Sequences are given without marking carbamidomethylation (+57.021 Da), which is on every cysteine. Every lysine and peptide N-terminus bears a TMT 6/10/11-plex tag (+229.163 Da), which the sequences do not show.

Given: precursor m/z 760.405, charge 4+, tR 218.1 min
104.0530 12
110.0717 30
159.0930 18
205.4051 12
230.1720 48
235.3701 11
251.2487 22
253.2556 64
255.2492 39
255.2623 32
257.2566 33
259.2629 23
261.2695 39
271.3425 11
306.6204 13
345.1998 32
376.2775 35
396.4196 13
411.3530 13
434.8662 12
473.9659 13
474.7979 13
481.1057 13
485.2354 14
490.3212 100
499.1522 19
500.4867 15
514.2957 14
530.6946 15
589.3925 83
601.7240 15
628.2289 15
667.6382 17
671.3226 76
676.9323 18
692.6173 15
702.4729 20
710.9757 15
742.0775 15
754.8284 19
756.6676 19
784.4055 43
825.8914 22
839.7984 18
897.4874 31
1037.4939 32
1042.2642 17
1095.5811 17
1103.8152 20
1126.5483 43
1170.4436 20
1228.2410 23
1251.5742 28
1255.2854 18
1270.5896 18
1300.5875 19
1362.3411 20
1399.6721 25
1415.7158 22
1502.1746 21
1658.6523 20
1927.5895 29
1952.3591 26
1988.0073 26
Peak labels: 376.2775 = y1 +K, 490.3212 = y2 +N, 589.3925 = y3 +V, 702.4729 = y4 +L, 345.1998 = b1 +D, 671.3226 = b4 +PND, 784.4055 = b5 +I, 897.4874 = b6 +L, 1126.5483 = b8 +ND, 1399.6721 = b10 +WS, 825.8914 = b12++ +HN, 104.0530 = imm. M, 110.0717 = imm. H, 159.0930 = imm. W, 230.1720 = intact tag
ID: DPNDILNDWSHNINSLMQLVNK
Probability: 0.99
Other candidates: n/a
Chemical formula: C127[13C]8H214N34[15N]2O41S
Theoretical neutral mass: 3037.5697 Da
Share of listed intensity explained: 38%
Protein: 26S proteasome regulatory subunit N5 (MGAL_10B047561, A0A8B6H6R5)
Protein positions: 345-366
Taxon: Mytilus galloprovincialis
Measured neutral mass: 3037.591 Da
Order not shown by the fragments: P2-D4, N7-D8, W9-S10, H11-N12, I13-Q18

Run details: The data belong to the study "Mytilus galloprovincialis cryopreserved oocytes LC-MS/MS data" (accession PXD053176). Sample origin: Mytilus galloprovincialis. The sample: material: oocytes; multiplexed conditions: seawater control, DMSO 1.5 M, ethylene glycol 1.5 M, each cryoprotectant with flash freezing or monitored slow freezing; fraction: 8. Digest: trypsin. Instrument: LTQ Orbitrap Elite.